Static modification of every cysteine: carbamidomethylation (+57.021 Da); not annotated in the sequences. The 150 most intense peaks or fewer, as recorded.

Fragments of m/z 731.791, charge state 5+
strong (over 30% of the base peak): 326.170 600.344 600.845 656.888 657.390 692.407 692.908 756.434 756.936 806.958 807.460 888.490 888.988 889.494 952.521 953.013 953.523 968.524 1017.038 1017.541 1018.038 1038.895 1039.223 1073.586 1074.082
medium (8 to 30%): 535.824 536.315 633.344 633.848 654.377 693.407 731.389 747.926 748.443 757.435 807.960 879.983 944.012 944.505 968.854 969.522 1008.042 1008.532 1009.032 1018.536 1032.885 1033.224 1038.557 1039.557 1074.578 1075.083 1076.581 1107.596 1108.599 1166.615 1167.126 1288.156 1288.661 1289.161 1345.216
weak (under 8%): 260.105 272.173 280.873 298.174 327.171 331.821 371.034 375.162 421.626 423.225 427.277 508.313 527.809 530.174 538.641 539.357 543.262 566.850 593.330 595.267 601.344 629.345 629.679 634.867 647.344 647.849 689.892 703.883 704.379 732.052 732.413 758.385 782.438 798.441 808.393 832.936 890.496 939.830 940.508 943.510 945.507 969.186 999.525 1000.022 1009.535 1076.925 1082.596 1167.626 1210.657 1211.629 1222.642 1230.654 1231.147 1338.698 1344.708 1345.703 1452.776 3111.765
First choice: SQPDLPISKIDQWLEQYTQAIETAGRTPKLAR with an M+1 precursor - 85%; or other - 15%
Molecular formula: C162H261N45O51 | Theoretical neutral mass: 3652.9213 Da | Explained intensity: 77% | Order not shown by the fragments: S1-L5, P6-I7, S8-K9, T23-R32
Peaks accounted for: internal PIS (298.174), internal PDL (326.170), internal PDL+i (327.171), internal PDLP (423.225), y10^2 (535.824), internal PISKI (539.357), y11^2 (600.344), y11^2+i (600.845), y11^2+2i (601.344), internal PISKID (654.377), y12^2 (656.888), y12^2+i (657.390), y13^2 (692.407), y13^2+i (692.908), y13^2+2i (693.407), y14-NH3^2 (747.926), y14^2 (756.434), y14^2+i (756.936), y14^2+2i (757.435), y15-NH3^2 (798.441), y15^2 (806.958), y15^2+i (807.460), y15^2+2i (807.960), y16-NH3^2 (879.983), y16^2 (888.490), y16^2+i (888.988), y16^2+2i (889.494), y17-H2O^2 (943.510), y17-NH3^2 (944.012), y17-NH3^2+i (944.505), y17^2 (952.521), y25^3 (968.524), y25^3+i (968.854), y25^3+2i (969.186), y25^3+3i (969.522), y18-H2O^2 (1008.042), y18^2 (1017.038), y18^2+i (1017.541), y18^2+2i (1018.038), y18^2+3i (1018.536), y27^3 (1038.557), y27^3+i (1038.895), y27^3+2i (1039.223), y27^3+3i (1039.557), y19^2 (1073.586), y19^2+i (1074.082), y19^2+2i (1074.578), y19^2+3i (1075.083), y20^2 (1166.615), y20^2+i (1167.126), y20^2+2i (1167.626), y21^2 (1230.654), y21^2+i (1231.147), y22^2 (1288.156), y22^2+i (1288.661), y22^2+2i (1289.161), y23^2 (1344.708), y23^2+i (1345.216)

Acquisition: The sample material stems from Homo sapiens. Conditions of this sample: clinical group: rheumatoid arthritis; material: CD14+ monocytes; method: LC-MS/MS Q Exactive. The digesting enzyme was trypsin. Fragmented by HCD.